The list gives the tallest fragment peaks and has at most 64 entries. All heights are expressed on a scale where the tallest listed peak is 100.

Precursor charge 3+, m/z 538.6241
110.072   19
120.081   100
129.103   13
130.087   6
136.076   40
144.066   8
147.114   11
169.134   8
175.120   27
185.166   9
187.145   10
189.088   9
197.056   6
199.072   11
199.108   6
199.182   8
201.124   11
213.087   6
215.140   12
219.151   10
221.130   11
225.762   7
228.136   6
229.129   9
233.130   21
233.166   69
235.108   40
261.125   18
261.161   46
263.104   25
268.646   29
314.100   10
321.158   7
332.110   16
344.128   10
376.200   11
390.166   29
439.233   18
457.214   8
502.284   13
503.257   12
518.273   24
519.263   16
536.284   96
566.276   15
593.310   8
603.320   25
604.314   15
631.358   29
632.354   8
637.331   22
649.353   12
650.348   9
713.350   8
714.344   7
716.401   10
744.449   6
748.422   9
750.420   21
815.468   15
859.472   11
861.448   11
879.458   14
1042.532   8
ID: LFLTPYELTPTYR
Reliability: very high, 99%
PTMs: none; Monoisotopic mass: 1612.8501 Da; Precursor mass error: +0.2 ppm; Matched intensity: 56%; Residues the ladder does not order: L1-F2, L3-P5, T11-Y12
Identified fragments: imm F 120.08, imm Y 136.08, y(1) 175.12, internal LT-CO 187.15, internal TP 199.11, internal LT 215.14, internal PY-CO 233.13, a(2) 233.17, internal PY 261.13, b(2) 261.16, y(4)++ 268.65, y(2)-NH3 321.16, internal PYE 390.17, y(3) 439.23, y(4)-H2O 518.27, y(4)-NH3 519.26, y(4) 536.28, y(5) 637.33, y(6) 750.42, y(7)-H2O 861.45, y(7) 879.46, y(8) 1042.53

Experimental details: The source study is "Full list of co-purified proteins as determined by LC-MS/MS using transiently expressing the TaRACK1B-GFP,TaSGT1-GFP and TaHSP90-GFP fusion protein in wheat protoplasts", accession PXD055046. Sample from Triticum aestivum. The sample: material: protoplasts; genotype: transient expression of TaSGT1-GFP; treatment: bait TaSGT1-GFP; time: 16 h after transfection; extract: immunoprecipitation eluate. Proteolysis: trypsin. The peptide ions were fragmented by HCD.